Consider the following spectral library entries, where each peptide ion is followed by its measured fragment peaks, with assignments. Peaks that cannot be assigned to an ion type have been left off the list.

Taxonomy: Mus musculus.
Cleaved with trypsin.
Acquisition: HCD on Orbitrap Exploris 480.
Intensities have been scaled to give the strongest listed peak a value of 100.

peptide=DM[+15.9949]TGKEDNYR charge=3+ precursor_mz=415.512
136.076 40 Imm-Y
175.119 97 y1+
338.184 35 y2+
403.686 40 y6-H2O++
432.201 45 y7-H2O++
441.208 46 y7++
452.225 43 y3+
482.729 28 y8-H2O++
483.216 100 y8-NH3++
567.253 40 y4+
696.299 61 y5+
P(correct): 99%